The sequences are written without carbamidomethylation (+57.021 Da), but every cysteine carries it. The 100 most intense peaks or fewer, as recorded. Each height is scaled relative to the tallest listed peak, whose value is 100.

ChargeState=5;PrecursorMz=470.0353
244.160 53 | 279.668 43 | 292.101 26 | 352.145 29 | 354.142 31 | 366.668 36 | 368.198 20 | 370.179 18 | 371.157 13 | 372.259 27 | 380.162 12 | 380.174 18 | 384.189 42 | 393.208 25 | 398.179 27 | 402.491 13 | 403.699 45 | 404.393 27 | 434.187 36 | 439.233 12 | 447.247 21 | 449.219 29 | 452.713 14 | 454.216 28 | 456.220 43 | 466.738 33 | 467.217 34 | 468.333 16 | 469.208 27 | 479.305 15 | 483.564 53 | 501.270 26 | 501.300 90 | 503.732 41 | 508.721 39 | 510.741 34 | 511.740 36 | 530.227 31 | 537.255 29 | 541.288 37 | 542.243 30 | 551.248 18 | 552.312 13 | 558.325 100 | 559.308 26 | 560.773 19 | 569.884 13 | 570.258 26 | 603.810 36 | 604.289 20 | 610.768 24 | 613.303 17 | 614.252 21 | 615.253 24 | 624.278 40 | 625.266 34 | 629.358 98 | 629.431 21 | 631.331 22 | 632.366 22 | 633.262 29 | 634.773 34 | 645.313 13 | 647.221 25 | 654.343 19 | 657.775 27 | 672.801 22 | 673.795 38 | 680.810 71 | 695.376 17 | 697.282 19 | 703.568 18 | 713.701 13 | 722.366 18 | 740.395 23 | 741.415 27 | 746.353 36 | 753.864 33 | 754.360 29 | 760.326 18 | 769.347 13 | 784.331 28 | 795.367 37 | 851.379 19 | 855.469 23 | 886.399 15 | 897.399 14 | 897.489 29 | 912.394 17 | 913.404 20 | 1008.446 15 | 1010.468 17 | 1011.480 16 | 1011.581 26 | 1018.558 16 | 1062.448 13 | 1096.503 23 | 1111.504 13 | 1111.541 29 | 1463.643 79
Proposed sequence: IITDHPYPWHSGSPEAGEKPK, probability 90%
PTMs: none | Elemental formula: C107H156N28O32 | Theoretical neutral mass: 2345.1440 Da | Error: -1.7 ppm | Matched intensity: 21% | Bonds covered: 7 of 20 | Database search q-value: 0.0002 | From protein: DEAD-box ATP-dependent RNA helicase RhpA (SAMN05444388_10243, A0A1M5ICJ9) | Residues whose order the peaks leave open: I1-Y7, P8-S13, P14-E15, P20-K21
Fragment annotation: 244.160 is y2; 279.668 is y5^2; 372.259 is y3; 501.300 is y4; 541.288 is y5-17; 558.325 is y5; 629.358 is y6; 740.395 is y7-18; 746.353 is b13^2; 753.864 is y14^2; 754.360 is y14^2 13C; 855.469 is y8

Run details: The sample was taken from Flavobacterium johnsoniae. Outer membrane or OMV proteins digested by FASP with trypsin; nanoLC (C18 Aurora 25 cm, 60 min gradient) on timsTOF Pro with DDA-PASEF. Sample details: medium: CYE medium. Digestion protease: trypsin. The measurements were made on timsTOF Pro.